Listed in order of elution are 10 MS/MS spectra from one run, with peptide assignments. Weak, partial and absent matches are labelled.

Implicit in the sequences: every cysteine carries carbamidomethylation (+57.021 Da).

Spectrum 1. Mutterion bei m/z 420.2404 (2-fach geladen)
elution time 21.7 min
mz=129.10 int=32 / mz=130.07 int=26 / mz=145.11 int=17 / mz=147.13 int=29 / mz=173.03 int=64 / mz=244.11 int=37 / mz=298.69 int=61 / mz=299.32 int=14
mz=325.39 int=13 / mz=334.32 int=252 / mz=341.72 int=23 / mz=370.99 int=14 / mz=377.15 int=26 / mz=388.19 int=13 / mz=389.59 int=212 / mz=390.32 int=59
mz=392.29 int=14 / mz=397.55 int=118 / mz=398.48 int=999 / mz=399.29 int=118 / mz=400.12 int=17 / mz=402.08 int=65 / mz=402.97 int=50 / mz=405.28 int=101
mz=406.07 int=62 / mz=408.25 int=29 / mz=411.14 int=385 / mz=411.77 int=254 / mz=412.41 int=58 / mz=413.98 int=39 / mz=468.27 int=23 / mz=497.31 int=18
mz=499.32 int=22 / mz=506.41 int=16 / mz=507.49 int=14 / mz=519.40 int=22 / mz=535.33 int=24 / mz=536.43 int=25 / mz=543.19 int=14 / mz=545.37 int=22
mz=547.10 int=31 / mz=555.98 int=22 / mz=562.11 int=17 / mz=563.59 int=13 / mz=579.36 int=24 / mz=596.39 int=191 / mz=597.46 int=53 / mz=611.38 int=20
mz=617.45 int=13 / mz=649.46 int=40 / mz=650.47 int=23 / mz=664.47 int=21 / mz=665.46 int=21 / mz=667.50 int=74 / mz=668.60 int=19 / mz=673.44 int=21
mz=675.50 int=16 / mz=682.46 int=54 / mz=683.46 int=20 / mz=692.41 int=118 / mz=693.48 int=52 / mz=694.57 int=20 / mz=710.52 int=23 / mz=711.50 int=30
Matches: {"[+43.0058]-EAPRVPK": "highly likely, 85%", "something unlisted": "less likely, 15%"}
Mods: carbamylation on the N-terminus; Molecular formula: C36H62N12O11; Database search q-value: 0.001; From protein: DNA polymerase III subunit tau (dnaX, P09122)
Peak labels:
* 129.10 = y1-H2O
* 147.13 = y1
* 173.03 = b1
* 334.32 = y6 2+
* 411.14 = prec-H2O 2+
* 499.32 = y4
* 596.39 = y5 or b5
* 667.50 = y6
* 668.60 = y6 isotope

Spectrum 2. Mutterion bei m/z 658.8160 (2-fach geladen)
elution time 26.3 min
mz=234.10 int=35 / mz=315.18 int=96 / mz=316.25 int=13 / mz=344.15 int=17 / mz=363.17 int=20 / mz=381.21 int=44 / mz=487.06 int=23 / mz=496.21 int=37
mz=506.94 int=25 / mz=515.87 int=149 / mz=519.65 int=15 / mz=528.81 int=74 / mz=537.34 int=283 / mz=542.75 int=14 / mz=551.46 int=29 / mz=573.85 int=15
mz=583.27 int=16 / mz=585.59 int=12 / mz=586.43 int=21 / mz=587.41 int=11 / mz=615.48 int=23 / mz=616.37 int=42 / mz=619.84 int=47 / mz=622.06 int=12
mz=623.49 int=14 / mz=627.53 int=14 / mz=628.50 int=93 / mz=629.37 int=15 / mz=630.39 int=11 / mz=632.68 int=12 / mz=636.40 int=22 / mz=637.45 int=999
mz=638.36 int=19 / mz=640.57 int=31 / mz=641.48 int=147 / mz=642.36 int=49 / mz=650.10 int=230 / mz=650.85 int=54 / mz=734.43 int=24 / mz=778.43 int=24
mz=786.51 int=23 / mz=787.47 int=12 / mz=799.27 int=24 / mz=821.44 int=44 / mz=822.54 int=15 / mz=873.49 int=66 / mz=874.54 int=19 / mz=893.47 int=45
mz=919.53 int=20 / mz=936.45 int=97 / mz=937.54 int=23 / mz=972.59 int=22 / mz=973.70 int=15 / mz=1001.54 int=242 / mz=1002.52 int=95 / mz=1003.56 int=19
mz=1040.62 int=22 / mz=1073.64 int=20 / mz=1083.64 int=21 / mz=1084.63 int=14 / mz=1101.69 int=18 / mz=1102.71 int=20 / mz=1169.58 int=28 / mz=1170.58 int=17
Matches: {"GWHDSSEK[+43.0058]ISK": "highly likely, 85%", "something unlisted": "less likely, 15%"}
Mods: carbamylation on K8; Molecular formula: C56H85N17O20; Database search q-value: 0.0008; From protein: Alkyl hydroperoxide reductase C (ahpC, P80239)
Peak labels:
* 234.10 = y2
* 315.18 = y5-H2O 2+
* 381.21 = b3
* 496.21 = b4
* 537.34 = y9 2+
* 583.27 = b5
* 650.10 = prec-H2O 2+
* 734.43 = y6
* 799.27 = b7
* 821.44 = y7
* 822.54 = y7 isotope
* 936.45 = y8
* 937.54 = y8 isotope

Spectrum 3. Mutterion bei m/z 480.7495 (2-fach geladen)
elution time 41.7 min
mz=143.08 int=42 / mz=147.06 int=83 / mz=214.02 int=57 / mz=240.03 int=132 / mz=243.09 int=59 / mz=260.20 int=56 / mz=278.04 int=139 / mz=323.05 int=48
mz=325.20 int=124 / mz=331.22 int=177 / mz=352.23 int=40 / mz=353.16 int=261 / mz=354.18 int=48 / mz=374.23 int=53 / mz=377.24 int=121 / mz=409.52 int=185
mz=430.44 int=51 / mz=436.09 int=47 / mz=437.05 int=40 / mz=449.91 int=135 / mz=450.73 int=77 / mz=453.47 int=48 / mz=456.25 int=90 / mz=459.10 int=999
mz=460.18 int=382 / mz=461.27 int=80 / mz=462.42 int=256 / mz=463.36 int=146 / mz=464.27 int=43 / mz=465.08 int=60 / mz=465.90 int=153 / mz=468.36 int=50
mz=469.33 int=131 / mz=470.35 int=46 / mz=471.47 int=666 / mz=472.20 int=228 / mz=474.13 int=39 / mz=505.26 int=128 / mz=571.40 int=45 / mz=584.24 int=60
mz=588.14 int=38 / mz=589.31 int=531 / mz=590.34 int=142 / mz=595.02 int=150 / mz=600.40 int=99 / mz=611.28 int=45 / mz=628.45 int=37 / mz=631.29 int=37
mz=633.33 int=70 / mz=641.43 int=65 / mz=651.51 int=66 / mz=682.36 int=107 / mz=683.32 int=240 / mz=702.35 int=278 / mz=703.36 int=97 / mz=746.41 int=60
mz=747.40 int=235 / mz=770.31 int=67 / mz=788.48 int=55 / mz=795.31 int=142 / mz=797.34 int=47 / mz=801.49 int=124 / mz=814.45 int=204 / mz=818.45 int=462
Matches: {"[+43.0058]-VANQQVMK": "highly likely, 85%", "something unlisted": "less likely, 15%"}
Mods: carbamylation on the N-terminus; Molecular formula: C39H69N13O13S; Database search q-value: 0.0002; From protein: Large ribosomal subunit protein bL20 (rplT, P55873)
Peak labels:
* 143.08 = b1
* 147.06 = y1
* 214.02 = b2
* 260.20 = y2-H2O
* 278.04 = y2
* 374.23 = y6 2+
* 377.24 = y3
* 456.25 = b4
* 471.47 = prec-H2O 2+
* 505.26 = y4
* 584.24 = b5
* 633.33 = y5
* 683.32 = b6
* 747.40 = y6
* 797.34 = b7-NH3
* 814.45 = b7
* 818.45 = y7

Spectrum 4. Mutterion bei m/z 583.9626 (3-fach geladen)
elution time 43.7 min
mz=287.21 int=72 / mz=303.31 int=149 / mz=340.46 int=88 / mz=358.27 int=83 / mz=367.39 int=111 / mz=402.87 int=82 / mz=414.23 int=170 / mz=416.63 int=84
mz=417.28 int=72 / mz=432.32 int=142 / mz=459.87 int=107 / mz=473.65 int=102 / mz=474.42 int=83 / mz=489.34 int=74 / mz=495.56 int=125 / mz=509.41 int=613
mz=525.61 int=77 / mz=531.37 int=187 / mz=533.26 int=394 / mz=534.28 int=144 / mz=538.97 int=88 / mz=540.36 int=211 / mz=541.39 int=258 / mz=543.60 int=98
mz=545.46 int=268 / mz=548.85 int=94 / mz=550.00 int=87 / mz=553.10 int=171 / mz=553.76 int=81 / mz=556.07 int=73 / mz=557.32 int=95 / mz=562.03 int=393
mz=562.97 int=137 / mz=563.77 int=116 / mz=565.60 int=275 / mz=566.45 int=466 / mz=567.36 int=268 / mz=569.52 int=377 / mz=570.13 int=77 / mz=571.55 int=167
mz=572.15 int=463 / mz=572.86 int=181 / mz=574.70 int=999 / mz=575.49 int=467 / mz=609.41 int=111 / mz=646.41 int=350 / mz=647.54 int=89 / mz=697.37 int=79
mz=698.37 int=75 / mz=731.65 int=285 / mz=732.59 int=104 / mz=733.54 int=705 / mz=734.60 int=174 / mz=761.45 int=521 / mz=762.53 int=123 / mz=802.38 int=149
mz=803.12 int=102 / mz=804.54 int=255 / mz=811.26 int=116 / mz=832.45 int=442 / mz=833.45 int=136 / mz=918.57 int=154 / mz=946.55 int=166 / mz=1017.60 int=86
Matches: {"[+43.0058]-MRTTPMANASTIERK": "more likely than not, 80%", "something unlisted": "less likely, 20%"}
Peak labels:
* 303.31 = y2
* 367.39 = y6 2+
* 402.87 = y7 2+
* 414.23 = b3-H2O or y3-H2O
* 432.32 = y3
* 459.87 = y8 2+
* 495.56 = y9 2+
* 509.41 = b9 2+
* 533.26 = b4
* 534.28 = b4 isotope
* 545.46 = y4
* 553.10 = b10 2+
* 609.41 = y11 2+
* 646.41 = y5
* 647.54 = y5 isotope
* 733.54 = y6
* 734.60 = y6 isotope
* 761.45 = b6
* 762.53 = b6 isotope
* 802.38 = b14 2+
* 804.54 = y7
* 832.45 = b7
* 833.45 = b7 isotope
* 918.57 = y8
* 946.55 = b8
* 1017.60 = b9

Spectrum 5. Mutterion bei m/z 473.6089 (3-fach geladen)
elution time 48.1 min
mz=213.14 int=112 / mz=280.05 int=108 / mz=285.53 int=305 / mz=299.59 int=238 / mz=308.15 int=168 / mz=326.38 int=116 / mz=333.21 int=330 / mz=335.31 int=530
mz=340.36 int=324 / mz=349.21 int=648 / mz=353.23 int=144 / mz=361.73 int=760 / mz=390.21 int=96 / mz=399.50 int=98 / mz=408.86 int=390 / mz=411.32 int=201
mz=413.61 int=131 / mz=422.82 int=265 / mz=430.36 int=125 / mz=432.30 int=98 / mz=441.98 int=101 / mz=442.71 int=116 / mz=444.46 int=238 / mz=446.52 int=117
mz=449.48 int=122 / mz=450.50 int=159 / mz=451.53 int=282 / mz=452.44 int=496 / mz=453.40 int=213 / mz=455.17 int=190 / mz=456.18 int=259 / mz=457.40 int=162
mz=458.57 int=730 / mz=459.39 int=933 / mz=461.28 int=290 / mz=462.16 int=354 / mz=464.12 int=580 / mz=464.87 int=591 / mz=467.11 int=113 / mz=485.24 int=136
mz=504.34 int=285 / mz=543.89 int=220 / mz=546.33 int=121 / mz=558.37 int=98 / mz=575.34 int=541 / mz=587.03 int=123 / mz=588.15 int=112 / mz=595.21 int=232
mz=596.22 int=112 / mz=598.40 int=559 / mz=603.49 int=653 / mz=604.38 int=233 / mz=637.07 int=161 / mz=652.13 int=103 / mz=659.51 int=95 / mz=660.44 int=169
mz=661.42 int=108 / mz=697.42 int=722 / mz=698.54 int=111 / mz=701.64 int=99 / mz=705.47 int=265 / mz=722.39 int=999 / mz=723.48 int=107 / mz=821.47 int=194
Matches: {"TQRVLVFAK[+43.0058]GEK": "highly likely, 85%", "something unlisted": "less likely, 15%"}
Mods: carbamylation on K9; Molecular formula: C63H107N19O18; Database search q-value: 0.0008; From protein: Large ribosomal subunit protein uL1 (rplA, Q06797)
Peak labels:
* 213.14 = b2-NH3
* 333.21 = y3
* 340.36 = b6-H2O 2+
* 349.21 = b6 2+
* 361.73 = y6 2+
* 411.32 = y7 2+
* 422.82 = b7 2+
* 458.57 = b8 2+
* 485.24 = b4
* 504.34 = y4
* 543.89 = b9 2+
* 575.34 = y5
* 598.40 = b5
* 637.07 = b11 2+
* 659.51 = y11 2+
* 697.42 = b6
* 698.54 = b6 isotope
* 722.39 = y6
* 723.48 = y6 isotope
* 821.47 = y7

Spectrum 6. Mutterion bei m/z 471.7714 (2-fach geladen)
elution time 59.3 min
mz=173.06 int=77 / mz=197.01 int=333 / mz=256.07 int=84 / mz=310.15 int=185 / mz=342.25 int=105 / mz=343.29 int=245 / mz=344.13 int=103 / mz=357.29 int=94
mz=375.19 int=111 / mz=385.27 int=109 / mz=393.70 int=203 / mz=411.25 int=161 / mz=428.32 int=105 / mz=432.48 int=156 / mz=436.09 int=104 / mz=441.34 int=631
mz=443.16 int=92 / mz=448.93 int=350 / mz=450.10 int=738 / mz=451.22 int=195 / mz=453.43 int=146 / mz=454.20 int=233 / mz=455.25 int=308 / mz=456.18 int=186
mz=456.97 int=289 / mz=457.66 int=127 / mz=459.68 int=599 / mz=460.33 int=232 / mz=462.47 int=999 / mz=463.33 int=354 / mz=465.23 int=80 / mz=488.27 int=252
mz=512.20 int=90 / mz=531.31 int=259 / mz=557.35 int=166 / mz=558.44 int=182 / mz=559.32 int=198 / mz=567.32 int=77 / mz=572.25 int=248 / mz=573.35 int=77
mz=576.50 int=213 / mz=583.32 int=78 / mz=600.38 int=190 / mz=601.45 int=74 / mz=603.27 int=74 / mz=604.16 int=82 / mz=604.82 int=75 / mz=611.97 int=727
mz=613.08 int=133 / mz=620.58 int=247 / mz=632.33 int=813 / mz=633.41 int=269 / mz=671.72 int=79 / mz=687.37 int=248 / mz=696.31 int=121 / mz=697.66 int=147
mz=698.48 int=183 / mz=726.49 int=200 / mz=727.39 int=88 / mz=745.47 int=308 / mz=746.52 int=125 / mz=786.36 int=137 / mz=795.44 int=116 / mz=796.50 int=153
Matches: {"[+43.0058]-LVQAGANVK": "highly likely, 90%"}
Mods: carbamylation on the N-terminus; Molecular formula: C40H71N13O13; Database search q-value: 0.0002; From protein: Coenzyme A biosynthesis bifunctional protein CoaBC (coaBC, O35033)
Peak labels:
* 256.07 = b2
* 342.25 = y3-H2O
* 455.25 = b4
* 462.47 = prec-H2O 2+
* 488.27 = y5
* 512.20 = b5
* 559.32 = y6
* 583.32 = b6
* 687.37 = y7
* 786.36 = y8
* 796.50 = b8

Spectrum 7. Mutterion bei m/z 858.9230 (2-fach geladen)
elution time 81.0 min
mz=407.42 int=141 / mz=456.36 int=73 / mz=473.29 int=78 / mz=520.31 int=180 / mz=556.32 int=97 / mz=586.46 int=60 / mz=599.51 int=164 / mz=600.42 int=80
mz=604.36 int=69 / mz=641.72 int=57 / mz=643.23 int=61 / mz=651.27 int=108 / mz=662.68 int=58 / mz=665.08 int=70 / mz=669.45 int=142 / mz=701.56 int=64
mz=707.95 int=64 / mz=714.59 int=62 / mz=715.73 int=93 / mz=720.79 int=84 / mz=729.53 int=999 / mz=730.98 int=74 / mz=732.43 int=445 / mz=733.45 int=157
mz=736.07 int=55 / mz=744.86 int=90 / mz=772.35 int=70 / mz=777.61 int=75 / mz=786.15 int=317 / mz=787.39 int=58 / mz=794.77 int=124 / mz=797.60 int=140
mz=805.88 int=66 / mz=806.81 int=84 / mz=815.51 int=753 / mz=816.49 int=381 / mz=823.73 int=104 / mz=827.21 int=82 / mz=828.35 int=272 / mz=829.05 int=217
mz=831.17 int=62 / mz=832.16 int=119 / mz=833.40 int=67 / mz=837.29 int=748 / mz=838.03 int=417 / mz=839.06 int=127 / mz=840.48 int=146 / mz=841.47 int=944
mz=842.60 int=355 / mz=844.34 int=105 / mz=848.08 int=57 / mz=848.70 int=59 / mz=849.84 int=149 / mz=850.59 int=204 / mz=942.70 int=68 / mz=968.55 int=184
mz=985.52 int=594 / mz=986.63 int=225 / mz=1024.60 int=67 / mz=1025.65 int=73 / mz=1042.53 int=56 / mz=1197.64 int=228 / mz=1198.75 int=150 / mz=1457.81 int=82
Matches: {"[+43.0058]-GELTRTFHPDMEIK": "about even, 60%", "something unlisted": "about even, 40%"}
Peak labels:
* 520.31 = y4
* 599.51 = b10 2+
* 701.56 = b6
* 729.53 = b12 2+
* 732.43 = y6
* 733.45 = y6 isotope
* 744.86 = y12 2+
* 786.15 = b13 2+
* 848.70 = b7
* 849.84 = prec-H2O 2+
* 968.55 = b8-NH3
* 985.52 = b8
* 986.63 = b8 isotope
* 1197.64 = b10
* 1198.75 = b10 isotope
* 1457.81 = b12

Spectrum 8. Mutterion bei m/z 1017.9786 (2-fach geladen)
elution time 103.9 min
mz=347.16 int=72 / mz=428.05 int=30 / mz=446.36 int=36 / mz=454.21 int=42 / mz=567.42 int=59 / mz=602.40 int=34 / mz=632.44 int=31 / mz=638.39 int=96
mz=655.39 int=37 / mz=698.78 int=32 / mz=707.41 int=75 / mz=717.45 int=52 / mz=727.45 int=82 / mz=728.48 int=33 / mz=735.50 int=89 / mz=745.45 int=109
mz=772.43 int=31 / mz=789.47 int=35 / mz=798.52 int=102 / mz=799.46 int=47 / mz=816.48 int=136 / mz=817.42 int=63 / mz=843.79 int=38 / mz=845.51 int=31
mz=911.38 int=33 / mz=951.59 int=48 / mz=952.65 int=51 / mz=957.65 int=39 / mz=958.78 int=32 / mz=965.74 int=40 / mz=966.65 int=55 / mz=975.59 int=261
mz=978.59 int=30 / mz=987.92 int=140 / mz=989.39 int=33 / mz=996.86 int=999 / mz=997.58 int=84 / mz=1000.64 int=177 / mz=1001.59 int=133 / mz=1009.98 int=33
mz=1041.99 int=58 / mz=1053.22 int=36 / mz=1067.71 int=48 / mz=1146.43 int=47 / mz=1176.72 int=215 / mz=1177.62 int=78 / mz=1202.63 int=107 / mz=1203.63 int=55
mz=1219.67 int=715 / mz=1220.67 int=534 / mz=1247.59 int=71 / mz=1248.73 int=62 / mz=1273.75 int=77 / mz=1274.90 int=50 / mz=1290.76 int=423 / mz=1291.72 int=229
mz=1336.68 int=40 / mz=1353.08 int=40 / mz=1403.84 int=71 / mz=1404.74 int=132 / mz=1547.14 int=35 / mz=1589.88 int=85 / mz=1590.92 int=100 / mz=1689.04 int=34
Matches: {"CSVVGEIAPK[+43.0058]TDFYDYK": "about even, 40%", "something unlisted": "about even, 60%"}
Peak labels:
* 347.16 = b3
* 446.36 = b4
* 632.44 = b6
* 727.45 = b7-H2O
* 728.48 = b7-H2O isotope
* 735.50 = y5
* 745.45 = b7
* 798.52 = b8-H2O
* 816.48 = b8
* 817.42 = b8 isotope
* 951.59 = y7
* 1067.71 = b10-NH3
* 1202.63 = y9-NH3
* 1203.63 = y9-NH3 isotope
* 1219.67 = y9
* 1220.67 = y9 isotope
* 1273.75 = y10-NH3
* 1274.90 = y10-NH3 isotope
* 1290.76 = y10
* 1291.72 = y10 isotope
* 1403.84 = y11
* 1589.88 = y13
* 1590.92 = y13 isotope
* 1689.04 = y14

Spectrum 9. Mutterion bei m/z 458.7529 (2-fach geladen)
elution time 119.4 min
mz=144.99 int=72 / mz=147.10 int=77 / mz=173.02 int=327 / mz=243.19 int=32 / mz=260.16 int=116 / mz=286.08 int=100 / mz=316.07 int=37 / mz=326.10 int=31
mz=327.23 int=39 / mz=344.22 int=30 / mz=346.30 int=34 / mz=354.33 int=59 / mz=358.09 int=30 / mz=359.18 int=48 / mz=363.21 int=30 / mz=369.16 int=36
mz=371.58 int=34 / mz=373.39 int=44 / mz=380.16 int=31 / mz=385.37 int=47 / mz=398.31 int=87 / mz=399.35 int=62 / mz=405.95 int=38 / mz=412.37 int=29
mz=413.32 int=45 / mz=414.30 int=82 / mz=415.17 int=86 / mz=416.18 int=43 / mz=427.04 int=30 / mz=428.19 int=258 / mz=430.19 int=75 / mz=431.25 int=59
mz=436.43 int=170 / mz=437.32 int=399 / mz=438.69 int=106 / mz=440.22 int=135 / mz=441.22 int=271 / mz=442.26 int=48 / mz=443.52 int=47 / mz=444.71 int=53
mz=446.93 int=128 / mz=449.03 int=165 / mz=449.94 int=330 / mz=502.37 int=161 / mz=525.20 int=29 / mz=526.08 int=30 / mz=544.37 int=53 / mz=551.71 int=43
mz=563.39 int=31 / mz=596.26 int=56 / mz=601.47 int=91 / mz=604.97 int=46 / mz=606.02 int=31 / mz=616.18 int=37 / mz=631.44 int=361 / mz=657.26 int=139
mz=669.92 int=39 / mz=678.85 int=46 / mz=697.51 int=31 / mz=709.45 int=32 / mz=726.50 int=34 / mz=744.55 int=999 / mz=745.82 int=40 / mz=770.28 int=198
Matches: {"[+43.0058]-ELEELLK": "highly likely, 90%"}
Mods: carbamylation on the N-terminus; Molecular formula: C40H69N9O15; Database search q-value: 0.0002
Peak labels:
* 144.99 = a1
* 147.10 = y1
* 173.02 = b1
* 243.19 = y2-NH3
* 260.16 = y2
* 286.08 = b2
* 373.39 = y3
* 415.17 = b3
* 449.94 = prec-H2O 2+
* 502.37 = y4
* 631.44 = y5
* 657.26 = b5
* 726.50 = y6-H2O
* 744.55 = y6
* 770.28 = b6

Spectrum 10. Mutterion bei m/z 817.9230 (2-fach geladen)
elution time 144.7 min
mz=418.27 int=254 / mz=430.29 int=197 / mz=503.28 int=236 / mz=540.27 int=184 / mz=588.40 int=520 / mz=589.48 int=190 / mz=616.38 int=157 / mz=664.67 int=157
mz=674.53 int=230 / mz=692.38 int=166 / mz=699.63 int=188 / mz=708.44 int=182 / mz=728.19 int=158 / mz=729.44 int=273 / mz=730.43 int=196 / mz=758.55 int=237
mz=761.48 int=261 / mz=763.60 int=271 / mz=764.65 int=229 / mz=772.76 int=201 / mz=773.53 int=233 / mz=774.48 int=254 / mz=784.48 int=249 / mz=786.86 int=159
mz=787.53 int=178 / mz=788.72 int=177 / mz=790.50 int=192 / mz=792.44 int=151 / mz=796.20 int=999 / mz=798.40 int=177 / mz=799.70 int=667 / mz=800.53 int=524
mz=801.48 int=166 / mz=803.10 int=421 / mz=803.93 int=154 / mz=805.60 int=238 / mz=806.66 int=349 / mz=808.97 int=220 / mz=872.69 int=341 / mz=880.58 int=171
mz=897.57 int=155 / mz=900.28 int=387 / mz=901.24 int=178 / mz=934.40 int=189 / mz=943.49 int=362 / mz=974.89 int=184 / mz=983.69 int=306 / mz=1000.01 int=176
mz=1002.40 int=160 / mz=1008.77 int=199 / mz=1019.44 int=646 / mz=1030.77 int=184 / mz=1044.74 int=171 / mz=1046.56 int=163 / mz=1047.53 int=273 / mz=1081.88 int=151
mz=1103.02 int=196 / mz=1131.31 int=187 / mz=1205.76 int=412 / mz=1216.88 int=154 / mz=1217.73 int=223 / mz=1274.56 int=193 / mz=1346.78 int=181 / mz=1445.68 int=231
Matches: {"[+43.0058]-DTAVDFANGLGLGLTK": "more likely than not, 75%", "something unlisted": "less likely, 25%"}
Peak labels:
* 418.27 = y4
* 430.29 = b4
* 588.40 = y6
* 589.48 = y6 isotope
* 692.38 = b6
* 758.55 = y8
* 763.60 = b7
* 808.97 = prec-H2O 2+
* 872.69 = y9
* 934.40 = b9
* 943.49 = y10
* 1047.53 = b10
* 1205.76 = y12
* 1217.73 = b12
* 1274.56 = b13

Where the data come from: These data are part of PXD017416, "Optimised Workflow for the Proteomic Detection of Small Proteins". Sample: Bacillus subtilis subsp. subtilis str. 168. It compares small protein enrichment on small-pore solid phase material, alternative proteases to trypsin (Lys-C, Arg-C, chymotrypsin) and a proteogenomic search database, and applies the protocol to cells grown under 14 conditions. The sample: strain: 168 trp+; material: cells; extract: Lys-C digest; method: LTQ Orbitrap Elite, CID. Proteolysis: trypsin. MS2 fragmentation method: CID. Low-resolution MS/MS; allow 0.5 m/z on fragment masses.